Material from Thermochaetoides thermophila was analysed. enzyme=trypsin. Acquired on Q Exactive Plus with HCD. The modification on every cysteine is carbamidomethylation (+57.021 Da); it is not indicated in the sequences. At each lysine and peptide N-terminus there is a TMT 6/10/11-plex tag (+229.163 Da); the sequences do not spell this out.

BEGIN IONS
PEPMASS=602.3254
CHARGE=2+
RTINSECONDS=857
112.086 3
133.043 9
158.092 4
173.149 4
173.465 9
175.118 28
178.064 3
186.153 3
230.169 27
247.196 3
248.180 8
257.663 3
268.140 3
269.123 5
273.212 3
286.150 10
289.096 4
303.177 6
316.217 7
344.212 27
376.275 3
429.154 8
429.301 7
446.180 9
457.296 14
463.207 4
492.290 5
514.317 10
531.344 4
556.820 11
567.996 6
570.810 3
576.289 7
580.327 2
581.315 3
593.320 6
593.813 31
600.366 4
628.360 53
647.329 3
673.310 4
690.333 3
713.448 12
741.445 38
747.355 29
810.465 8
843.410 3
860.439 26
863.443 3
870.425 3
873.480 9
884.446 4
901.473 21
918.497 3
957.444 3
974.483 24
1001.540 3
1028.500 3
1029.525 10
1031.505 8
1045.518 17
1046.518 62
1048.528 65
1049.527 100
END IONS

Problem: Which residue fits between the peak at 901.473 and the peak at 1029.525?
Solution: Gap 128.052: glutamine (Q), residue mass 128.059.

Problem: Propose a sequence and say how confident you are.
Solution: NLGNLCQR 0.99

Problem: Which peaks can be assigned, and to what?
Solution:
628.360,b4
741.445,b5
593.813,precursor-NH3++
747.355,y6
175.118,y1
230.169,intact tag
344.212,b1
860.439,y7
901.473,b6
457.296,b2
713.448,a5
286.150,y2-NH3
514.317,b3
1029.525,b7
133.043,imm(C(cam))
446.180,y3-NH3
873.480,a6
429.301,a2
316.217,a1
576.289,y4
303.177,y2
593.320,precursor-H2O++
158.092,y1-NH3
289.096,internal-CQ
884.446,b6-NH3
463.207,y3
673.310,y5-NH3
600.366,a4
690.333,y5
1001.540,a7
843.410,y7-NH3
112.086,imm(R-NH3)

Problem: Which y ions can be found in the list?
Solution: y1, y2, y3, y4, y5, y6 and y7.